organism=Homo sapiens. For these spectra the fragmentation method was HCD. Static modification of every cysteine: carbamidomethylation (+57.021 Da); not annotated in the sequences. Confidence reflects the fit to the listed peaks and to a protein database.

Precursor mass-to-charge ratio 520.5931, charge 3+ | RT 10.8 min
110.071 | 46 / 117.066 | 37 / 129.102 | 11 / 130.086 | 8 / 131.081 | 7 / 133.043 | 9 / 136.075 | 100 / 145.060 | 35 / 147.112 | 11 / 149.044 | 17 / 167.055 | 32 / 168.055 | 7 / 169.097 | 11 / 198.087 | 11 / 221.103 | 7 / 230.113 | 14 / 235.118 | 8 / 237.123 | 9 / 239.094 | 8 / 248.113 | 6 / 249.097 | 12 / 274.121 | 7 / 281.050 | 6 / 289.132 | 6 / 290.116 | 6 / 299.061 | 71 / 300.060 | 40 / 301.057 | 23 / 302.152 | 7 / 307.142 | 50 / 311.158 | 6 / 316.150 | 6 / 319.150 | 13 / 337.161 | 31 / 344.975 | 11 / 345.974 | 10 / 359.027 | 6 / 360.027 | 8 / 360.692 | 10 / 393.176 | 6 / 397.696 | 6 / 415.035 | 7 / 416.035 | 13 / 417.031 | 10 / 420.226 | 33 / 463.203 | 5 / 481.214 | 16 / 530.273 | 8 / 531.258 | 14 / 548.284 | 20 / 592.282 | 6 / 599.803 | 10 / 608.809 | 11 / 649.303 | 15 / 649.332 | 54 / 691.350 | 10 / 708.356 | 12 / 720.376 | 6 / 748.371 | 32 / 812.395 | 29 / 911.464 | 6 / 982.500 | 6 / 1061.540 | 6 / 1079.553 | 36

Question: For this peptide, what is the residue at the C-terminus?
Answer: Lysine, i.e. K.

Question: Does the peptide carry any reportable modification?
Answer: None.

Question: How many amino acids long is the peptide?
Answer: The peptide has 14 residues.

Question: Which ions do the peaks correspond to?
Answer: immonium H (110.071), a2 (117.066), y1-H2O (129.102), y1-NH3 (130.086), immonium C(cam) (133.043), immonium Y (136.075), b2 (145.060), y1 (147.112), int PA (169.097), b3-H2O (198.087), int TQ (230.113), int HP (235.118), int IC (274.121), y2-H2O (289.132), y2-NH3 (290.116), y2 (307.142), b7-H2O++ (316.150), int AQH (337.161), int YTQ (393.176), y6-H2O++ (397.696), y3 (420.226), b5-H2O (463.203), b5 (481.214), y4-H2O (530.273), y4-NH3 (531.258), y4 (548.284), y10-H2O++ (599.803), y10++ (608.809), b7 (649.303), y5 (649.332), y12++ (708.356), a8 (720.376), b8 (748.371), y6 (812.395), y7 (911.464), y8 (982.500), y9-H2O (1061.540), y9 (1079.553)

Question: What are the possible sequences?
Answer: GSAQHPAVYTQICK, confident

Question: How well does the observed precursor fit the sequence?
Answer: The mass error is +0.8 ppm, as the calculated m/z is 520.5927.

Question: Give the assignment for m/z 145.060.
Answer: The ion b2 gives the peak at m/z 145.060; it corresponds to the first 2 residues (GS), charge 1+.

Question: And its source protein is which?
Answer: Kallikrein-10 (KLK10, O43240), residues 251 to 264.